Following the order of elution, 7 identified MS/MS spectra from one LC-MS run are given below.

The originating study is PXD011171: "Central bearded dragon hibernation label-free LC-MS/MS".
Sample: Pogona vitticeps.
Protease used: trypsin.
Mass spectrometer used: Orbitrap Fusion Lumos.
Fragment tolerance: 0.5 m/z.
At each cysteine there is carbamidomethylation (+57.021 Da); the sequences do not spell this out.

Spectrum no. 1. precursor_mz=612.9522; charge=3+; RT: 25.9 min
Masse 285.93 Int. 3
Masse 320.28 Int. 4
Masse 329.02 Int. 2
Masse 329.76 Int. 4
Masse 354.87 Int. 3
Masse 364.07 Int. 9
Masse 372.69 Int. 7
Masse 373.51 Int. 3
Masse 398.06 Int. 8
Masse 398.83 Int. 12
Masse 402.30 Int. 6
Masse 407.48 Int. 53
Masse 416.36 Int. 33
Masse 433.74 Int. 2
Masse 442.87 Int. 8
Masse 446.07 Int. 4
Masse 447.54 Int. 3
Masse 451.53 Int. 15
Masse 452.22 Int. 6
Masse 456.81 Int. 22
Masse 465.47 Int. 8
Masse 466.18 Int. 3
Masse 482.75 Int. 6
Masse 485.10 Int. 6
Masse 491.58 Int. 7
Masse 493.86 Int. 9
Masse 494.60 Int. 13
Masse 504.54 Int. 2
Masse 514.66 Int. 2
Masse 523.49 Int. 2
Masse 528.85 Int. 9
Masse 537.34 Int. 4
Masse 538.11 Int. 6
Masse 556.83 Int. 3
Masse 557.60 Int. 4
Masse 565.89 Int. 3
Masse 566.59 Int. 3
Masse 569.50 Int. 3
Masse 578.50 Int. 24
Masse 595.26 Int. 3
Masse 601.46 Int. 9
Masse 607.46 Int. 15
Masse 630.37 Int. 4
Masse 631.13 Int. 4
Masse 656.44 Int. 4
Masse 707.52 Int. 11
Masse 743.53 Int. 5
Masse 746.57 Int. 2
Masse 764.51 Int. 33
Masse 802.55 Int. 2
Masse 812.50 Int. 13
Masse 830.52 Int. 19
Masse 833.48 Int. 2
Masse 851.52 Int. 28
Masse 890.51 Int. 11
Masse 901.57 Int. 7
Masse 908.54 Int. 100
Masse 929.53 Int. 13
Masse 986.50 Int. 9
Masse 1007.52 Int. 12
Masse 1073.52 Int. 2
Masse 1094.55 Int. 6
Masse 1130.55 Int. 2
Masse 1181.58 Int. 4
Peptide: SRTHSSSSVGSGESSQTR, probability 99%
Modified residues: none | Calculated mass: 1835.8358 Da | Matched intensity: 52% | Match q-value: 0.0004 | Stretches of unproven order: S1-S5, S14-R18
Annotated peaks: b(9)++ at 465.47; b(10)++ at 493.86; y(10)++ at 504.54; b(11)++ at 537.34; b(12)++ at 565.89; b(5) at 569.50; y(5) at 578.50; b(13)++ at 630.37; b(6) at 656.44; y(6) at 707.52; b(7) at 743.53; y(7) at 764.51; b(8)-H2O at 812.50; b(8) at 830.52; y(8)-H2O at 833.48; y(8) at 851.52; y(9)-H2O at 890.51; y(9) at 908.54; b(9) at 929.53; b(10) at 986.50; y(10) at 1007.52; b(11) at 1073.52; y(11) at 1094.55; b(12) at 1130.55; y(12) at 1181.58

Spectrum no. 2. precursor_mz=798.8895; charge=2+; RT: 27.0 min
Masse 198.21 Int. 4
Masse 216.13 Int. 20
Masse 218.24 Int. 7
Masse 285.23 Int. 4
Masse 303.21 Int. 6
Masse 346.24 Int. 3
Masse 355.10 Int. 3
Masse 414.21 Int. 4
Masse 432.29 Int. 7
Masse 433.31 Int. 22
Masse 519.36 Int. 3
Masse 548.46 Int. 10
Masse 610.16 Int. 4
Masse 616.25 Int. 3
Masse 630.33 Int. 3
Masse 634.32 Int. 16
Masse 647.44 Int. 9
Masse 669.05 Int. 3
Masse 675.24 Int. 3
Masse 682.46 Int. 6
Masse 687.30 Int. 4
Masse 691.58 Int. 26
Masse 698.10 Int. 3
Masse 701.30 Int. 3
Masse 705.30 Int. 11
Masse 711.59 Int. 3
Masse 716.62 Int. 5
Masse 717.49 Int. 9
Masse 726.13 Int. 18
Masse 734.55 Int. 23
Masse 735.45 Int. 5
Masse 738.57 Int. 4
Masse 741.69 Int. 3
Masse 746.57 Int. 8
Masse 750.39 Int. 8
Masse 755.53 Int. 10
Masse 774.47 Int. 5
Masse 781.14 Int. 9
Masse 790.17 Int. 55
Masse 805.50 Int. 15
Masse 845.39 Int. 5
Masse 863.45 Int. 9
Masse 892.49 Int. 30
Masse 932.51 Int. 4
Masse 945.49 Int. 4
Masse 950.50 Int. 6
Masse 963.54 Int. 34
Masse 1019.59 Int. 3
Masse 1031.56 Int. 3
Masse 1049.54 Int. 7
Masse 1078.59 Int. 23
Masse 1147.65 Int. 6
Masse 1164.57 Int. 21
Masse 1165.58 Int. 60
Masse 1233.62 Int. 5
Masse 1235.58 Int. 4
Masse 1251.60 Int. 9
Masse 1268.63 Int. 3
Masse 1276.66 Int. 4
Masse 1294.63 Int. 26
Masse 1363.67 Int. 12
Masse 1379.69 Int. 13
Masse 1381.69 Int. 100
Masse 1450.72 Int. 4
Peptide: SKSESDASASVDSKAK, probability 99%
Modified residues: none | Calculated mass: 1595.7639 Da | Matched intensity: 89% | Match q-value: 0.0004 | Stretches of unproven order: none
Annotated peaks: b(2)-H2O at 198.21; b(2) at 216.13; y(2) at 218.24; b(3)-H2O at 285.23; b(3) at 303.21; y(3) at 346.24; b(4)-H2O at 414.21; b(4) at 432.29; y(4) at 433.31; b(5) at 519.36; y(5) at 548.46; b(6)-H2O at 616.25; y(6)-NH3 at 630.33; b(6) at 634.32; y(6) at 647.44; b(7)-H2O at 687.30; y(14)++ at 691.58; b(7) at 705.30; y(7)-NH3 or b(15)-NH3++ at 717.49; b(15)++ at 726.13; y(7) at 734.55; y(7) 13C at 735.45; y(15)++ at 755.53; b(8)-H2O at 774.47; p-H2O++ at 790.17; y(8) at 805.50; b(9)-H2O at 845.39; b(9) at 863.45; y(9) at 892.49; b(10)-H2O at 932.51; y(10)-H2O at 945.49; b(10) at 950.50; y(10) at 963.54; b(11)-H2O at 1031.56; b(11) at 1049.54; y(11) at 1078.59; b(12) at 1164.57; y(12) at 1165.58; b(13)-H2O at 1233.62; b(13) at 1251.60; y(13)-H2O at 1276.66; y(13) at 1294.63; y(14)-H2O at 1363.67; b(14) at 1379.69; y(14) at 1381.69; b(15) at 1450.72

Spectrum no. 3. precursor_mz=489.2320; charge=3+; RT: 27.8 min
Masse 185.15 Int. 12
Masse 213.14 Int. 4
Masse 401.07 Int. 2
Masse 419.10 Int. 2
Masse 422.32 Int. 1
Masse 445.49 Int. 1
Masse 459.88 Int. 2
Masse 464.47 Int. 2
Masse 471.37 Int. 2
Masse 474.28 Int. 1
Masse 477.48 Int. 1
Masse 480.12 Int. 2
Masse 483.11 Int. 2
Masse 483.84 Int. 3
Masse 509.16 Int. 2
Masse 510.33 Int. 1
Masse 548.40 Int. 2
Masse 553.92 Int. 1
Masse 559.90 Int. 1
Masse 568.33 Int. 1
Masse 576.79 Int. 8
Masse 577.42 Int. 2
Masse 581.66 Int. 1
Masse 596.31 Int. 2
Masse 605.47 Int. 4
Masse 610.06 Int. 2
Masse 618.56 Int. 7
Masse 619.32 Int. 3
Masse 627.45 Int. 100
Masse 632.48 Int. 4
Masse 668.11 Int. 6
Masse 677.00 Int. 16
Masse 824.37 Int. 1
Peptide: LVTGDRNNSSSCR, probability 99%
Modified residues: only the fixed ones | Calculated mass: 1464.6739 Da | Matched intensity: 71% | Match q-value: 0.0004 | Stretches of unproven order: G4-N8, S10-R13
Annotated peaks: a(2) at 185.15; b(2) at 213.14; y(4) at 509.16; y(10)++ at 576.79; y(5) at 596.31; y(11)++ at 627.45; y(12)++ at 677.00

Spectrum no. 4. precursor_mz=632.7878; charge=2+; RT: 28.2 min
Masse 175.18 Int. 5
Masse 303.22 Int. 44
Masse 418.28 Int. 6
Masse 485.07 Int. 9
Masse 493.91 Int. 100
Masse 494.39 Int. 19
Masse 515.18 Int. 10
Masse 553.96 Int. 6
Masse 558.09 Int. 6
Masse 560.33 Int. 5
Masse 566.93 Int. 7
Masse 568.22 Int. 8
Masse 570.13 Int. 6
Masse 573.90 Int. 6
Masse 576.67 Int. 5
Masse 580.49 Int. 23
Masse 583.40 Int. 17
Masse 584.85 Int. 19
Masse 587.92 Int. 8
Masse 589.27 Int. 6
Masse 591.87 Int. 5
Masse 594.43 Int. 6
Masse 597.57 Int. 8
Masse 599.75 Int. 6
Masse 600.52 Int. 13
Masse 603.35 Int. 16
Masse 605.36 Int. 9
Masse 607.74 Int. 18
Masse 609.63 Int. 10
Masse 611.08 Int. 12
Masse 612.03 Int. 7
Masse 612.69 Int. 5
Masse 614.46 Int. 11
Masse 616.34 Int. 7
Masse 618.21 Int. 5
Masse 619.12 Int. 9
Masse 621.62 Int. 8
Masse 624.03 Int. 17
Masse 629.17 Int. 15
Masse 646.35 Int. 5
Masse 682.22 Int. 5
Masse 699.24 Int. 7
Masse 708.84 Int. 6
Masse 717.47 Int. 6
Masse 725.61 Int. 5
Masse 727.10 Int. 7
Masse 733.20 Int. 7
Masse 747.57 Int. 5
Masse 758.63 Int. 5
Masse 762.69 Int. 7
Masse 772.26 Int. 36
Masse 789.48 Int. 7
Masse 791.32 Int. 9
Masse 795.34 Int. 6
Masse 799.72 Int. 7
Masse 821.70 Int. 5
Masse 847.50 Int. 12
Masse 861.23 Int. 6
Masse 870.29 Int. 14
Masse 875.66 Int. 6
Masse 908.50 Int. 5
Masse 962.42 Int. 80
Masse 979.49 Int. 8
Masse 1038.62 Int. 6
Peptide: CQSSRIDDQR, probability 90%
Modified residues: only the fixed ones | Calculated mass: 1263.5626 Da | Matched intensity: 26% | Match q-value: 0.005 | Stretches of unproven order: C1-R5, I6-D7
Annotated peaks: y(1) at 175.18; y(2) at 303.22; y(3) at 418.28; y(4)-H2O at 515.18; b(5) at 619.12; p-H2O++ at 624.03; y(5)-NH3 at 629.17; y(5) at 646.35; b(7) at 847.50; b(8) at 962.42

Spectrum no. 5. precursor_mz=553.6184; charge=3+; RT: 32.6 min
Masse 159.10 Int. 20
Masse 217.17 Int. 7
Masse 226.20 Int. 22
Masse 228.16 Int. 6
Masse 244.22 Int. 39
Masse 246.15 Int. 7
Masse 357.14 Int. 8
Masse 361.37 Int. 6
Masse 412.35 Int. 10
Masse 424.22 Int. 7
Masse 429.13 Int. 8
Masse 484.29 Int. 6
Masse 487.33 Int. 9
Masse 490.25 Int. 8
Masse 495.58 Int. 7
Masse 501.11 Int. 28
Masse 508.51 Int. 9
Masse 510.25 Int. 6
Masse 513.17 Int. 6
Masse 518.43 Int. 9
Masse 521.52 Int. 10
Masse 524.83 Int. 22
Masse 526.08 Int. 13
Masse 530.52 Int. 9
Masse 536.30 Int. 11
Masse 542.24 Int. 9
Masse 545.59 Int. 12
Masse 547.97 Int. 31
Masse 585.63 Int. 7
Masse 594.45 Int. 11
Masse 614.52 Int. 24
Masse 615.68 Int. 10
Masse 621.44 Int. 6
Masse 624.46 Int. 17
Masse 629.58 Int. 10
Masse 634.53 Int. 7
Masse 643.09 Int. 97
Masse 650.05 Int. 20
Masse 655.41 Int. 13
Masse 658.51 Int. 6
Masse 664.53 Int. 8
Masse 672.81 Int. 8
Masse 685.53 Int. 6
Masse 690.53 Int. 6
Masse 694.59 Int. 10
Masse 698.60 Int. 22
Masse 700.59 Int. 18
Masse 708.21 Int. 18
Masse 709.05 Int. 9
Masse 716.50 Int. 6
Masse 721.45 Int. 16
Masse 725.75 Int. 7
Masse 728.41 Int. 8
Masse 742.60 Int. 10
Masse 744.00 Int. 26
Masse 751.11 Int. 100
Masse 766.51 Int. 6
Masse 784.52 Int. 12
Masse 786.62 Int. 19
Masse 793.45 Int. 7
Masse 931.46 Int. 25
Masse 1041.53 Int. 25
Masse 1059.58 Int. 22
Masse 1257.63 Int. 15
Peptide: SASEPKKFEENPAPK, probability 99%
Modified residues: none | Calculated mass: 1657.8312 Da | Matched intensity: 61% | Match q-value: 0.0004 | Stretches of unproven order: E10-N11, P14-K15
Annotated peaks: b(2) at 159.10; y(2)-H2O at 226.20; b(3)-H2O at 228.16; y(2) at 244.22; b(3) at 246.15; b(4)-H2O at 357.14; y(4) at 412.35; y(11)+++ or b(8)-H2O++ at 429.13; y(13)+++ at 501.11; y(9)-H2O++ at 521.52; y(14)+++ at 524.83; y(9)++ at 530.52; p-H2O+++ at 547.97; y(10)++ at 594.45; b(11)++ at 624.46; y(11)++ at 643.09; y(6) at 655.41; b(12)++ at 672.81; b(13)++ at 708.21; b(7) at 728.41; y(13)++ at 751.11; y(7) at 784.52; y(14)++ at 786.62; y(8) at 931.46; y(9)-H2O at 1041.53; y(9) at 1059.58

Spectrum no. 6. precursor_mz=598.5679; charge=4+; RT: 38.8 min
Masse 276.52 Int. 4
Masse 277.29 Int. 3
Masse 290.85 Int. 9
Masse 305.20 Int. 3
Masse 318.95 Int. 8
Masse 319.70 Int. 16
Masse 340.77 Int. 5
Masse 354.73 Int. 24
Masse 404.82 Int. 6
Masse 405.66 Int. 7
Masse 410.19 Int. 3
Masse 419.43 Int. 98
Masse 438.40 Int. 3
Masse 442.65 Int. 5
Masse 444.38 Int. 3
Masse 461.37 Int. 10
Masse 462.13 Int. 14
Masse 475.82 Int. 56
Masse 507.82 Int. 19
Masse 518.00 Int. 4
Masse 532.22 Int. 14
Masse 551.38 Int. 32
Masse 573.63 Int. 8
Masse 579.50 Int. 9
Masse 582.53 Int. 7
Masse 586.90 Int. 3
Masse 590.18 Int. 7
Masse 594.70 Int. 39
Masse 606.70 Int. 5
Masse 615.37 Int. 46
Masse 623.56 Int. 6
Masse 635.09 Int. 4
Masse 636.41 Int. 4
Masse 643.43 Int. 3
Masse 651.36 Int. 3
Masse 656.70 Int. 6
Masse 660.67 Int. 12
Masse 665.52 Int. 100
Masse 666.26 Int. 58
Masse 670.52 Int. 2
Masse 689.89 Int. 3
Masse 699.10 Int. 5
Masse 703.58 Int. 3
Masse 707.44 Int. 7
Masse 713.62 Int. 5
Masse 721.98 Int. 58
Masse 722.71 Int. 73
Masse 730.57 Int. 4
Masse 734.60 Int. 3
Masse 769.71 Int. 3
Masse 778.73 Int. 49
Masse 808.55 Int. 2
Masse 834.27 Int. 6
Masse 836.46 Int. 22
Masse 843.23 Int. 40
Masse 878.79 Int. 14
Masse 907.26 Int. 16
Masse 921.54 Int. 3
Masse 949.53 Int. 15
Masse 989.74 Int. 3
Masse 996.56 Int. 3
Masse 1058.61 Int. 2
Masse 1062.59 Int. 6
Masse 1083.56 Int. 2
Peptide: ARVDHGAEIITQSPGRSSVASPR, probability 90%
Modified residues: none | Calculated mass: 2390.2415 Da | Matched intensity: 37% | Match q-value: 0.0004 | Stretches of unproven order: A1-H5, Q12-S13, P14-R16, S17-R23
Annotated peaks: b(6)++ at 318.95; b(10)++ at 532.22; b(5) at 579.50; b(11)++ at 582.53; b(6) at 636.41; y(13)++ at 665.52; b(13)++ at 689.89; y(7) at 703.58; b(7) at 707.44; y(14)++ at 721.98; y(15)++ at 778.73; b(8) at 836.46; y(16)++ at 843.23; y(17)++ at 878.79; y(18)++ at 907.26; b(9) at 949.53; y(10)-NH3 at 996.56; b(10) at 1062.59

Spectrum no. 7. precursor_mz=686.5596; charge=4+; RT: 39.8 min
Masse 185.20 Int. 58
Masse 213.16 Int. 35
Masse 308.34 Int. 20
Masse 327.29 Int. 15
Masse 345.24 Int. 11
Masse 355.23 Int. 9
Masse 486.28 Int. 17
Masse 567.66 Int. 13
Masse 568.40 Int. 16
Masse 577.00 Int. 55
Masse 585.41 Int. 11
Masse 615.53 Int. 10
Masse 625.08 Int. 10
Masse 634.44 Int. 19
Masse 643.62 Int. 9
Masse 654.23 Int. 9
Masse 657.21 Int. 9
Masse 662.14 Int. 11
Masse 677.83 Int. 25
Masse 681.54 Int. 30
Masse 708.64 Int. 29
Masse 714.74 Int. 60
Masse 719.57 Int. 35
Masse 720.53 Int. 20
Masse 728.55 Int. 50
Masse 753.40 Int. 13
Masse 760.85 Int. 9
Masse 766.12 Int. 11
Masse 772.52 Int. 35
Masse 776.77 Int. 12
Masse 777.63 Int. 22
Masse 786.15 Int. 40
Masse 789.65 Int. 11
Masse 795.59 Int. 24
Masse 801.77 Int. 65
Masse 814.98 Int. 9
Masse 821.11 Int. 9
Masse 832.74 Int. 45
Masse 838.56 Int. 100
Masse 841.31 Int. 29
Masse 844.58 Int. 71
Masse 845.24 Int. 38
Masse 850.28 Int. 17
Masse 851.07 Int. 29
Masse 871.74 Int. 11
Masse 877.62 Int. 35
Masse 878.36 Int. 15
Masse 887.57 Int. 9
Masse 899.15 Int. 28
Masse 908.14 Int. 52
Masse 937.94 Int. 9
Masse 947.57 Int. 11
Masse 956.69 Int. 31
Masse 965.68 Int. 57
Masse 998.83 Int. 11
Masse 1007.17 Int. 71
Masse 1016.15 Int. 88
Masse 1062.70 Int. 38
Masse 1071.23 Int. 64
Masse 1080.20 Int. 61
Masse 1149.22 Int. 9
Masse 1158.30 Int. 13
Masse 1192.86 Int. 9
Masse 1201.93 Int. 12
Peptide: IVESGVQTDDEDSTDMGYADRRQR, probability 99%
Modified residues: none | Calculated mass: 2742.2151 Da | Matched intensity: 51% | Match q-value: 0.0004 | Stretches of unproven order: S13-T14, M16-D20, R21-R24
Annotated peaks: a(2) at 185.20; b(2) at 213.16; y(4)++ at 308.34; b(5) at 486.28; y(9)++ at 577.00; b(6) at 585.41; y(4) at 615.53; y(10)++ at 634.44; y(17)+++ at 677.83; y(12)++ at 728.55; y(20)+++ at 772.52; y(13)++ at 786.15; y(21)+++ or y(6) at 801.77; y(22)+++ at 844.58; y(14)++ at 850.28; y(23)+++ at 877.62; y(15)++ at 908.14; y(7)-NH3 at 947.57; y(16)++ at 965.68; b(19)++ or y(17)-H2O++ at 1007.17; y(17)++ at 1016.15; y(18)++ at 1080.20; y(20)++ at 1158.30; y(21)++ at 1201.93